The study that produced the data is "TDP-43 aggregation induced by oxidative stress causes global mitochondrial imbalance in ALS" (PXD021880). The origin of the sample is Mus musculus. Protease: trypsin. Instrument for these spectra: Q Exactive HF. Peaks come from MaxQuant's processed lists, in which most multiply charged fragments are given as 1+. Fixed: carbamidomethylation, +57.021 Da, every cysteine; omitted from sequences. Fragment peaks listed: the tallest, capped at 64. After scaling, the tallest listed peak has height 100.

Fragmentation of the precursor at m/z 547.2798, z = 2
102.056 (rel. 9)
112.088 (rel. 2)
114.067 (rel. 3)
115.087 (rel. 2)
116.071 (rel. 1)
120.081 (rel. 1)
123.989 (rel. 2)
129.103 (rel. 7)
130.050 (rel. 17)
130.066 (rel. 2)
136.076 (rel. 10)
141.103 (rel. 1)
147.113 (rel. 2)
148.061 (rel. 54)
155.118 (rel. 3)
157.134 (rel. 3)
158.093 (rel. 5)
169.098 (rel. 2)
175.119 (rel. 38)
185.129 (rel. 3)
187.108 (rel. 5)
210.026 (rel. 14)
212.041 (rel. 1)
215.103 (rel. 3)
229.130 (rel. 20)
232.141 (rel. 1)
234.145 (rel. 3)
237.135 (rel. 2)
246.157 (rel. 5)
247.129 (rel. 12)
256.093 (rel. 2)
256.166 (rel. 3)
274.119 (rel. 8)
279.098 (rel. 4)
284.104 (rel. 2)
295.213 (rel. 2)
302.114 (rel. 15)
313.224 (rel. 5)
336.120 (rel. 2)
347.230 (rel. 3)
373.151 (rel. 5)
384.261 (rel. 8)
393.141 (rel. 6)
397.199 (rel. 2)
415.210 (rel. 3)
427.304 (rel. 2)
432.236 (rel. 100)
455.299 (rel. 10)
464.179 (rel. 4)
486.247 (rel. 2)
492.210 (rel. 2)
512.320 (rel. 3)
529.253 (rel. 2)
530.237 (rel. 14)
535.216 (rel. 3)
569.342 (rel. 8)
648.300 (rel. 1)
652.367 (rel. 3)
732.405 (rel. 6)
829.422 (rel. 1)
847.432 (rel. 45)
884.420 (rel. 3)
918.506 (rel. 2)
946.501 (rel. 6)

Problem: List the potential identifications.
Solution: KALAAGGYDVE
Estimated probability: 99%

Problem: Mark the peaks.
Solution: 102.06 is imm E, 130.05 is y1-H2O, 136.08 is imm Y, 148.06 is y1, 247.13 is y2, 256.17 is ALA internal, 295.21 is b3-H2O, 313.22 is b3, 336.12 is GYD internal, 384.26 is b4, 393.14 is GGYD internal, 415.21 is b9-H2O++, 427.30 is a5, 455.30 is b5, 512.32 is b6, 569.34 is b7, 732.41 is b8, 829.42 is b9-H2O, 847.43 is b9, 918.51 is a10, 946.50 is b10

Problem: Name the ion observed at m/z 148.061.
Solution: For m/z 148.061, the assignment is y1: the last residue (E), charge 1+.

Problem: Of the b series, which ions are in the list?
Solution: b3, b4, b5, b6, b7, b8, b9 and b10.